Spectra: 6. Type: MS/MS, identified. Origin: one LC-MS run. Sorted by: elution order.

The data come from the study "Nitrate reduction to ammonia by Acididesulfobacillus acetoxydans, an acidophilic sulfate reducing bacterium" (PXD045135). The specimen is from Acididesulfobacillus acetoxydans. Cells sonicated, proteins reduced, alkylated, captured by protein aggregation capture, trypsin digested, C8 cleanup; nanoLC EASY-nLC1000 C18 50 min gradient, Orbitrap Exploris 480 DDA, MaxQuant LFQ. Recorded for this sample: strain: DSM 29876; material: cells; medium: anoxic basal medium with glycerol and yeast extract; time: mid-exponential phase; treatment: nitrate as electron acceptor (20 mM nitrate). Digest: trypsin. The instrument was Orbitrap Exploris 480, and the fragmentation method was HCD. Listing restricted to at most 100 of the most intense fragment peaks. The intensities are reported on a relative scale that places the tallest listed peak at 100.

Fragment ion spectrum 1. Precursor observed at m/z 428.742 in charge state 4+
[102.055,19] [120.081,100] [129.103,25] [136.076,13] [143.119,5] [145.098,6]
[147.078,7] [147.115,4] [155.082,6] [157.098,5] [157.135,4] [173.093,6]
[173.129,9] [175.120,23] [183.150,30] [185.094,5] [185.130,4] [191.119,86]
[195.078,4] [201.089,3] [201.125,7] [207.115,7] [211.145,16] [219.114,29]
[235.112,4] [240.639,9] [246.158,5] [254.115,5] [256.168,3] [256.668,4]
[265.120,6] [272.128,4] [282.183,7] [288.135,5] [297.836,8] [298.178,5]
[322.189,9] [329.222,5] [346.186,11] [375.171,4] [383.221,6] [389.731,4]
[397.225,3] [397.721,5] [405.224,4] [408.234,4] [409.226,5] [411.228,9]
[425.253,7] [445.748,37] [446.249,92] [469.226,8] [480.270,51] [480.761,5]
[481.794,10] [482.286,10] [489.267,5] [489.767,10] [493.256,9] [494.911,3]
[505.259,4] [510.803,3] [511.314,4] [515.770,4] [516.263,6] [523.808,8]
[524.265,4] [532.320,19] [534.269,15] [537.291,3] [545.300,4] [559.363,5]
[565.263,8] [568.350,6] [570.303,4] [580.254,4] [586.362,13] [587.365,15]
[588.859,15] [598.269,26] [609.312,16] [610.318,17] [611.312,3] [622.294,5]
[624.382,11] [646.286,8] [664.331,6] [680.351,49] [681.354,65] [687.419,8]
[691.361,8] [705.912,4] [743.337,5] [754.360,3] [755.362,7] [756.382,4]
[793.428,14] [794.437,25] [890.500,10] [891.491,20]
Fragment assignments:
175.120  y(1)
389.731  y(6)++
425.253  y(7)++
481.794  y(8)++
532.320  y(9)++
588.859  y(10)++
624.382  y(11)++
705.912  y(12)++
173.093  b(2)
691.361  b(13)++
523.808  y(9)-NH3++
155.082  b(2)-H2O
145.098  a(2)
102.055  imm. E
136.076  imm. Y
Top hit: ATEYALTLAGRPHRR, probability 0.90
Probable co-eluting peptide: KTVVTGVEM[Oxidation]FR [z=3] - y(2) 322.189, b(3) 329.222, y(3) 469.226, b(6) 586.362, y(4) 598.269, y(6) 754.360

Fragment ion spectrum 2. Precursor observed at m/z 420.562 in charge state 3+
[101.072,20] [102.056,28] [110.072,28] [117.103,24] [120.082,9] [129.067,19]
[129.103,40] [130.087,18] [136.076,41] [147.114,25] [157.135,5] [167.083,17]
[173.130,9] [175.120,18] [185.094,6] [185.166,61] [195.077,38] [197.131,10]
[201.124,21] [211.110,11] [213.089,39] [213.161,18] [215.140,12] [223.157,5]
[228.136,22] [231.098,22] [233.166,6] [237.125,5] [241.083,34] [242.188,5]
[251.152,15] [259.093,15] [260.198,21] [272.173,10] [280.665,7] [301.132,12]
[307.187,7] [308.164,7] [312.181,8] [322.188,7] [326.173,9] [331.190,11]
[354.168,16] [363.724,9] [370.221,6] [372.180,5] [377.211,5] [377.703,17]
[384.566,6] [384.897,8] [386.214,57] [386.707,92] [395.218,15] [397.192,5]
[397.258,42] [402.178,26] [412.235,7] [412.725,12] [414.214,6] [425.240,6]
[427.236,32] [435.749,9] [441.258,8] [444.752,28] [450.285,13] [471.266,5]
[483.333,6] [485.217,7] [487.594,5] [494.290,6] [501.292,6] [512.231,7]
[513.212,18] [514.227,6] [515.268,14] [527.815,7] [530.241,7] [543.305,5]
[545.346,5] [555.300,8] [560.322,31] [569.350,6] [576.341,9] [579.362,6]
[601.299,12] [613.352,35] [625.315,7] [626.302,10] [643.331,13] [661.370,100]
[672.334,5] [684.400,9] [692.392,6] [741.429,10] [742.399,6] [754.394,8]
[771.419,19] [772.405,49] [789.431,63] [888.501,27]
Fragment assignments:
147.114  y(1)
260.198  y(2)
397.258  y(3)
560.322  y(4)
280.665  y(4)++
661.370  y(5)
331.190  y(5)++
789.431  y(6)
395.218  y(6)++
888.501  y(7)
444.752  y(7)++
501.292  y(8)++
259.093  b(2)
372.180  b(3)
129.103  y(1)-H2O
130.087  y(1)-NH3
242.188  y(2)-H2O
322.188  y(5)-H2O++
771.419  y(6)-H2O
772.405  y(6)-NH3
386.214  y(6)-H2O++
386.707  y(6)-NH3++
435.749  y(7)-H2O++
241.083  b(2)-H2O
354.168  b(3)-H2O
102.056  a(1)
231.098  a(2)
185.166  internal IV-CO
213.161  internal IV
223.157  internal HL-CO
228.136  internal VQ
251.152  internal HL
301.132  internal YH
402.178  internal TYH
414.214  internal YHL
515.268  internal TYHL
530.241  internal QTYH
101.072  imm. Q
110.072  imm. H
136.076  imm. Y
Top hit: EEIVQTYHLK, probability 0.99

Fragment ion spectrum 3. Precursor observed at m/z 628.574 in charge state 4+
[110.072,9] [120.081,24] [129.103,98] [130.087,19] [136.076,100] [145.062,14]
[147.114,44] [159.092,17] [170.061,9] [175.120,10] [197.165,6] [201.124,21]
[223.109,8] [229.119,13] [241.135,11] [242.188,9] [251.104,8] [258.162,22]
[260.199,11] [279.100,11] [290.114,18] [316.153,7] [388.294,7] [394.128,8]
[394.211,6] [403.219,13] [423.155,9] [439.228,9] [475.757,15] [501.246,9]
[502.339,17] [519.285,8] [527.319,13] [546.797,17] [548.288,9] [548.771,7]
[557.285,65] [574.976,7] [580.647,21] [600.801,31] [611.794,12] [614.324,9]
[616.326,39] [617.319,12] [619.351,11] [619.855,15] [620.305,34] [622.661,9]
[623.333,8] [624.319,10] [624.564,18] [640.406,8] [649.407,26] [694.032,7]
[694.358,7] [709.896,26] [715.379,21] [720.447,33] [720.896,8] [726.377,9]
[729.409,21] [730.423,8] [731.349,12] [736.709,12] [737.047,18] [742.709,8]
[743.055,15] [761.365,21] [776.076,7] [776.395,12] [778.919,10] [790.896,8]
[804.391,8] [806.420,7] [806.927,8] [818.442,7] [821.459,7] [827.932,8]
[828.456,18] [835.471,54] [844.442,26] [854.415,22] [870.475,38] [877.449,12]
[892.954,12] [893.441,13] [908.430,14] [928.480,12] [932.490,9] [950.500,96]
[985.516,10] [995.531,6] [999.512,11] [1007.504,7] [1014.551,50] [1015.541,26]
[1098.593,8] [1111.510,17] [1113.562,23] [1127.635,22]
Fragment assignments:
147.114  y(1)
995.531  y(8)
709.896  y(12)++
519.285  y(13)+++
548.288  y(14)+++
870.475  y(15)++
580.647  y(15)+++
1113.562  y(19)++
742.709  y(19)+++
557.285  y(19)++++
129.103  y(1)-H2O
130.087  y(1)-NH3
258.162  a(2)
624.319  prec-NH3++++
110.072  imm. H
120.081  imm. F
159.092  imm. W
624.564  prec-NH3++++ iso1
Top hit: WVEELDPSHPVRASFEETVRK, probability 0.90
Probable co-eluting peptide: KLGLDIPMNVR [z=2] - y(1) 175.120, b(2) 242.188, b(5) 527.319, y(5) 616.326, b(6) 640.406, y(6) 729.409, y(7) 844.442, y(9) 1014.551, y(10) 1127.635

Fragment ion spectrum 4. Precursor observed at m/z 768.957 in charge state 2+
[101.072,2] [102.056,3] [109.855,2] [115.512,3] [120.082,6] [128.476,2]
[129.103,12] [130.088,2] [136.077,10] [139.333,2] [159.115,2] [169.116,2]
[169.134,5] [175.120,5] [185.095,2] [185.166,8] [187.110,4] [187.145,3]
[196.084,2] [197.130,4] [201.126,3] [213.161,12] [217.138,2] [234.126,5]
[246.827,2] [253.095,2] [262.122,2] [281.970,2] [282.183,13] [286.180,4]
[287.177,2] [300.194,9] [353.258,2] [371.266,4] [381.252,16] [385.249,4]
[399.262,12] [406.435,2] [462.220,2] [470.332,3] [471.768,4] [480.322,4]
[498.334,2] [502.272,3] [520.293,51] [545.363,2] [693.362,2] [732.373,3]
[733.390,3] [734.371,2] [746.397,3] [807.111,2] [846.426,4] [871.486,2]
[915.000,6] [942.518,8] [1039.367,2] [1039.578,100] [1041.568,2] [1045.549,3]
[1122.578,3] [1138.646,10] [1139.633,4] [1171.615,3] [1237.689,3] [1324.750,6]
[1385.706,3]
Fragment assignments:
175.120  y(1)
502.272  y(6)
746.397  y(8)
942.518  y(10)
471.768  y(10)++
1039.578  y(11)
520.293  y(11)++
1138.646  y(12)
1324.750  y(14)
213.161  b(2)
300.194  b(3)
399.262  b(4)
498.334  b(5)
282.183  b(3)-H2O
381.252  b(4)-H2O
480.322  b(5)-H2O
185.166  a(2)
371.266  a(4)
159.115  internal SV-CO
169.134  internal VP-CO
187.110  internal SV
197.130  internal VP
201.126  internal LS
286.180  internal SVV
Top hit: VLSVVPPVMLAAAGGR, probability 0.99

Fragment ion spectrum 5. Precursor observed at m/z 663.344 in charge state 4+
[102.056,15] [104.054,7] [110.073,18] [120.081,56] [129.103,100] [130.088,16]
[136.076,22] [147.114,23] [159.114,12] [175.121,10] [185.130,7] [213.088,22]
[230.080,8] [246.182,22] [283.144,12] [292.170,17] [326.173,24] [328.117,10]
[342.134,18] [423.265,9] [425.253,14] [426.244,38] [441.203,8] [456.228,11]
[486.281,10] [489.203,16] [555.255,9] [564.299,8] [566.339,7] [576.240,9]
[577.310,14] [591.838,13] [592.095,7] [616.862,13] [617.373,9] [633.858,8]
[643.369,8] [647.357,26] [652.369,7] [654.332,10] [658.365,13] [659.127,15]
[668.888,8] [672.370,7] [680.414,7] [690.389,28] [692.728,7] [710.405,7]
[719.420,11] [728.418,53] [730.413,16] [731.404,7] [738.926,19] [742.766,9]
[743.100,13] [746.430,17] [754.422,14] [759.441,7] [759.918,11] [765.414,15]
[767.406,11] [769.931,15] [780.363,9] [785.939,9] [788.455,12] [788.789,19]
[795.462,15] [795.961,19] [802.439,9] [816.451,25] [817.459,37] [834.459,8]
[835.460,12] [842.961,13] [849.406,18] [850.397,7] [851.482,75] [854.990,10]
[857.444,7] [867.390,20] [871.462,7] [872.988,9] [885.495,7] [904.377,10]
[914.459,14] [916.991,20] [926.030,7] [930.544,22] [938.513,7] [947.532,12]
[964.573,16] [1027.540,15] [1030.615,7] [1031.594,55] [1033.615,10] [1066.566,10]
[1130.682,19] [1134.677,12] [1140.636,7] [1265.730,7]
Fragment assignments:
147.114  y(1)
423.265  y(3)
647.357  y(5)
746.430  y(6)
817.459  y(7)
930.544  y(8)
1031.594  y(9)
1130.682  y(10)
728.418  y(13)++
785.939  y(14)++
842.961  y(15)++
292.170  b(2)
780.363  b(6)
867.390  b(7)
129.103  y(1)-H2O
130.088  y(1)-NH3
719.420  y(13)-H2O++
834.459  y(15)-NH3++
326.173  internal PDL
328.117  internal DPD
342.134  internal PDE
441.203  internal DPDL
489.203  internal PDEF
102.056  imm. E
110.073  imm. H
120.081  imm. F
136.076  imm. Y
Top hit: YKPDEFSVNDPDLVTLAVSHYIK, probability 0.99
Probable co-eluting peptide: STVHKDVTERLPLINEKLAMEVK [z=4] - y(2) 246.182, y(5) 577.310, y(6) 690.389, b(7) 767.406, y(8) 947.532

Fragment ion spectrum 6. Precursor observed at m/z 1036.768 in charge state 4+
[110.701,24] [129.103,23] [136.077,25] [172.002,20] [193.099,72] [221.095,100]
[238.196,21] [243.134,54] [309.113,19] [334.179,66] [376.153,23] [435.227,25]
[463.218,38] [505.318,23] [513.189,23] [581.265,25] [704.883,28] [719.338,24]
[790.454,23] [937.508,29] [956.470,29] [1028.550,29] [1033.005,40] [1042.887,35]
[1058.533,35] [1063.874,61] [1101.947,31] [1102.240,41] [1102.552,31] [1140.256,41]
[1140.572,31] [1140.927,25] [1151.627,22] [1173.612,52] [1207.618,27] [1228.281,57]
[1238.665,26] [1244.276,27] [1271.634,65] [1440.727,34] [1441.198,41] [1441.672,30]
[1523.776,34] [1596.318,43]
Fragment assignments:
505.318  y(4)
790.454  y(7)
1151.627  y(10)
1238.665  y(11)
704.883  y(13)++
1523.776  y(14)
1140.572  y(22)++
1063.874  y(30)+++
221.095  b(2)
334.179  b(3)
463.218  b(4)
129.103  y(1)-H2O
193.099  a(2)
435.227  a(4)
136.077  imm. Y
Top hit: GYLEYTDLPLVSHDFNGNQASSIVDGLSTIM[Oxidation]LGDKMVK, probability 0.90